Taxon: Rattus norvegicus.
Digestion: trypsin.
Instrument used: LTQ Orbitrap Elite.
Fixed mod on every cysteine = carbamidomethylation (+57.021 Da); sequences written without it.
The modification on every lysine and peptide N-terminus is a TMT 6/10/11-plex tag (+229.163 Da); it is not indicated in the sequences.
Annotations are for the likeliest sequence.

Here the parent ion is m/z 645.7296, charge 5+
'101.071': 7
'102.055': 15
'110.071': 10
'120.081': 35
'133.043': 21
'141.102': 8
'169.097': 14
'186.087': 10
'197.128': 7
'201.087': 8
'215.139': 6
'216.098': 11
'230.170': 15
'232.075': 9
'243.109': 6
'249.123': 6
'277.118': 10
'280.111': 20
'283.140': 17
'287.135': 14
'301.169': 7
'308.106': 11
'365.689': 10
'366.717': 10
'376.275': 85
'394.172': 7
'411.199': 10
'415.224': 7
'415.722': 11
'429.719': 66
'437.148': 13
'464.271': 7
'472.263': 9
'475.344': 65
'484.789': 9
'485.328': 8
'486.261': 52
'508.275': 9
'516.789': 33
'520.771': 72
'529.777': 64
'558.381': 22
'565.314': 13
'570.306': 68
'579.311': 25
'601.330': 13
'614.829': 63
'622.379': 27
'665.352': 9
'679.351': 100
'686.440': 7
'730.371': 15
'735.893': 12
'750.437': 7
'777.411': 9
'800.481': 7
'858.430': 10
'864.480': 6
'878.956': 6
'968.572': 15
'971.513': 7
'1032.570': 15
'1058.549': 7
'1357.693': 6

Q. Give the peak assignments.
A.
101.071: Imm-Q
102.055: Imm-E
110.071: Imm-H
120.081: Imm-F
133.043: Imm-C(cam)
141.102: PA-CO internal
169.097: PA internal
186.087: NA internal
197.128: IT-H2O internal
201.087: AE internal
215.139: IT internal
216.098: TN internal
230.170: whole tag
232.075: AC internal
243.109: NQ internal
249.123: FE-CO internal
277.118: FE internal
280.111: CF-CO internal
283.140: PAN internal
287.135: TNA internal
301.169: b3 2+
308.106: CF internal
365.689: b4 2+
376.275: y1
411.199: PANQ internal
429.719: b5 2+
437.148: CFE internal
464.271: b2
475.344: y2
484.789: y7-CH4SO 2+
486.261: b6 2+
508.275: y7-NH3 2+
516.789: y7 2+
520.771: b7-H2O 2+
529.777: b7 2+
558.381: y3-CH4SO
570.306: b8-H2O 2+
579.311: b8 2+
601.330: b3
614.829: b9 2+
622.379: y3
679.351: b10 2+
686.440: y4-CH4SO
730.371: b4
735.893: b11 2+
750.437: y4
777.411: b12-H2O 2+
800.481: y5-CH4SO
858.430: b5
864.480: y5
878.956: b14 2+
968.572: y7-CH4SO
971.513: b6
1032.570: y7
1058.549: b7
1357.693: b10

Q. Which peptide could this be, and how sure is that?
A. AYHEQLSVAEITNACFEPANQM(ox)VK
Conf.: 99%

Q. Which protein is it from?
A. Tubulin alpha-1A chain (Tuba1a, P68370), residues 281 to 304 (other genes whose proteins hold it: 8).

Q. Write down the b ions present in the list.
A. b2, b3, b4, b5, b6, b7, b8, b9, b10, b11 and b14.

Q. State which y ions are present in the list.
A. y1, y2, y3, y4, y5 and y7.